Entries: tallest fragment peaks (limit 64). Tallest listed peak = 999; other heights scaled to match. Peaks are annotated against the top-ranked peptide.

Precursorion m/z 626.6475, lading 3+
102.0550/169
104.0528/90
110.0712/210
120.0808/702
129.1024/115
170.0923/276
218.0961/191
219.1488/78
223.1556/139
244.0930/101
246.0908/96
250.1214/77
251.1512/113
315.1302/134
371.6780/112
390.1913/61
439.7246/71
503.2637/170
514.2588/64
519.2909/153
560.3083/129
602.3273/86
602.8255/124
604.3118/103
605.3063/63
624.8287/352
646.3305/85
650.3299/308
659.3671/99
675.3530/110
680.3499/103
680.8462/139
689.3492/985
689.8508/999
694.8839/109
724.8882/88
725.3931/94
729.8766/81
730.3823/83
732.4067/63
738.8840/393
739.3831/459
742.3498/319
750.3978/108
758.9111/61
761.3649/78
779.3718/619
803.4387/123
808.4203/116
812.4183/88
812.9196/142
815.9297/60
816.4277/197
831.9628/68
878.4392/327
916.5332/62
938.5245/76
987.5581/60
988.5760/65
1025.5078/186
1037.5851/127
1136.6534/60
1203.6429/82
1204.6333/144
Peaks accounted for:
ion	m/z
y10(2+)	624.8287
y7	878.4392
imm. E	102.0550
y9(2+)	560.3083
y11(2+)	675.3530
imm. M	104.0528
y7(2+)	439.7246
Interpretation: TPDNTTEKIKDLDTMR (90%)
Chemical formula: C77H132N22O30S
Theoretical neutral mass: 1876.9200 Da
Bonds covered: 4 of 15
Source protein: Catalase (CXU22_05010, A0A2N8HDG1)
Neutral mass: 1876.921 Da
Residues whose order the peaks leave open: T1-T5, K8-I9, K10-R16

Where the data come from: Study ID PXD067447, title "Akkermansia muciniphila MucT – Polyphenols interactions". Sample organism: Akkermansia muciniphila ATCC BAA-835. Proteins were digested with trypsin. Which instrument and fragmentation? Orbitrap Exploris 480 and HCD.